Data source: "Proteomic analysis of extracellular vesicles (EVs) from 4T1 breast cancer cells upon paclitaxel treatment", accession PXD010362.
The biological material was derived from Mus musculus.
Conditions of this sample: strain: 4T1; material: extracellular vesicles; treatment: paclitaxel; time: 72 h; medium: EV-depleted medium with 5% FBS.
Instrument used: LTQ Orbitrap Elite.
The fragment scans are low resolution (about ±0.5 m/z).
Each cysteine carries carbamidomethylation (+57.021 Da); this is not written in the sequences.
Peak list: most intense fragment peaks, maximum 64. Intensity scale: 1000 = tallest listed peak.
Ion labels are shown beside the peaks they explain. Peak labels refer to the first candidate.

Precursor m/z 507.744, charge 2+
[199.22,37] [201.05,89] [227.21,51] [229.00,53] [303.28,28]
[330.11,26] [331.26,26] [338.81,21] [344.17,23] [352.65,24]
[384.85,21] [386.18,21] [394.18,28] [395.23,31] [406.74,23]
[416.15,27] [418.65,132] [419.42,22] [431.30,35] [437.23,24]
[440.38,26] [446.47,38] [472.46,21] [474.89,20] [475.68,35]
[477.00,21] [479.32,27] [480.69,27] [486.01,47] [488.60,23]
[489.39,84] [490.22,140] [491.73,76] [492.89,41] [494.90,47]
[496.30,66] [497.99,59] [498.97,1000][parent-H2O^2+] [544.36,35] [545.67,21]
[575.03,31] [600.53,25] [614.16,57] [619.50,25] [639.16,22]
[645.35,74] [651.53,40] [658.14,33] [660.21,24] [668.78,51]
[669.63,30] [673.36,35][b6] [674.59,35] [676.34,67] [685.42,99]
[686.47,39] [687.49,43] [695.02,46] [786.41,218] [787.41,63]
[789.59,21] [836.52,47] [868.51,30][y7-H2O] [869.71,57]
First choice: QVM[Oxidation]AVKS[Phospho]R - toss-up
Neutral mass: 1013.473 Da